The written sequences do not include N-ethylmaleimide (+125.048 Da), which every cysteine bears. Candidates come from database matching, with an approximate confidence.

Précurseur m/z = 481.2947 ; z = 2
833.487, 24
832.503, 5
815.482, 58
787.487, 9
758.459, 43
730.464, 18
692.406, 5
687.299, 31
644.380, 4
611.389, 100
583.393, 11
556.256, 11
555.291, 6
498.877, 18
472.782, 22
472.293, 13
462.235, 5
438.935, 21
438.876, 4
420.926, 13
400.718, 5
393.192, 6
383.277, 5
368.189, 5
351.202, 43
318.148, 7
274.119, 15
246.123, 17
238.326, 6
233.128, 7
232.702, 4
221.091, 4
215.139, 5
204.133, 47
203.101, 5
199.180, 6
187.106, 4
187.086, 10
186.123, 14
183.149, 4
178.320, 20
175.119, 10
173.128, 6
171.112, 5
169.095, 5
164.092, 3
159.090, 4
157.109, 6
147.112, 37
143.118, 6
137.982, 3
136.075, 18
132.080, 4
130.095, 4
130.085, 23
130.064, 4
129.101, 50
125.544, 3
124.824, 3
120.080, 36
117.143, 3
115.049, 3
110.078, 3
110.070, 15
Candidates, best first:
1. RLLVEFGK, confident
Mods: none; Molecular formula: C45H76N12O11; Share of listed intensity explained: 59%; Neutral mass: 960.575 Da; Peptide ends: one end was not made by the enzyme; Residues the ladder does not order: R1-L2, V4-E5
Interpreted peaks: 120.080 [imm(F)] | 129.101 [y1-18] | 130.085 [y1-17] | 147.112 [y1] | 186.123 [y2-18] | 187.106 [y2-17] | 204.133 [y2] | 351.202 [y3] | 383.277 [b3] | 462.235 [y4-18] | 472.293 [precursor-18^2] | 472.782 [precursor-17^2] | 583.393 [a5] | 611.389 [b5] | 692.406 [y6] | 730.464 [a6] | 758.459 [b6] | 787.487 [y7-18] | 815.482 [b7]

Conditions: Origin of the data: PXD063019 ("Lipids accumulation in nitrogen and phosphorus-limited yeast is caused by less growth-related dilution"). Species in the dataset: Yarrowia lipolytica and Rhodotorula toruloides. The sample: strain: IFO0880; material: cells; method: label-free data-dependent acquisition, Orbitrap Fusion Lumos. Proteolytic enzyme: trypsin. Peptide fragmentation: HCD.